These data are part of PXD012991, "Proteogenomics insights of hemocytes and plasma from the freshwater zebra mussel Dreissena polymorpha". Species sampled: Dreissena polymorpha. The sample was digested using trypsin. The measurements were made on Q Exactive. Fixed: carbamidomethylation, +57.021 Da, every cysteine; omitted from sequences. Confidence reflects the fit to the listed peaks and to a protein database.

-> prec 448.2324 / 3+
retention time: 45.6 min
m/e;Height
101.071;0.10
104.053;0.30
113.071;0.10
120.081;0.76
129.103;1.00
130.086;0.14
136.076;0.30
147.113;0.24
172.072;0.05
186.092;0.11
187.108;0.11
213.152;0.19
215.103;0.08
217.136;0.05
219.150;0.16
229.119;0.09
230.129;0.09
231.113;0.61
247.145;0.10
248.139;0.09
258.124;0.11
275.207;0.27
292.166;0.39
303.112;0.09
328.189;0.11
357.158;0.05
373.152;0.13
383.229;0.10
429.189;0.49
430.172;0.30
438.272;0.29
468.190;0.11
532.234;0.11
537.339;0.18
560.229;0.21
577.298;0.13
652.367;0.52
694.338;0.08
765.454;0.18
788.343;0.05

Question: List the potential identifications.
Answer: QFNGMIDVYKK - very high, 99%

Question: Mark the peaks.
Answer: a1 at 101.071, M immonium at 104.053, F immonium at 120.081, y1-H2O at 129.103, y1-NH3 at 130.086, Y immonium at 136.076, y1 at 147.113, int. NG at 172.072, int. DV-CO at 187.108, int. DV at 215.103, int. ID at 229.119, a2 at 248.139, b2-H2O at 258.124, y2 at 275.207, int. YK at 292.166, int. NGM at 303.112, int. IDV at 328.189, b3-NH3 at 373.152, y6 2+ at 383.229, b4-H2O at 429.189, b4-NH3 at 430.172, y3 at 438.272, y4 at 537.339, b5-H2O at 560.229, y5 at 652.367, y6 at 765.454, b7-H2O at 788.343

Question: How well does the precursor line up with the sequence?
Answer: The m/z calculates to 448.2323, so the error is +0.2 ppm.

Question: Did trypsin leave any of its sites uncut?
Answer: 1 found, after K10.

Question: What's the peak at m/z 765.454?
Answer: That's y6 at m/z 765.454, in other words the last 6 residues (IDVYKK), charge 1+.

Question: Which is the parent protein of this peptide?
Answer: ADP/ATP translocase (DPMN_023716, A0A9D4RBM8), residues 160 to 170.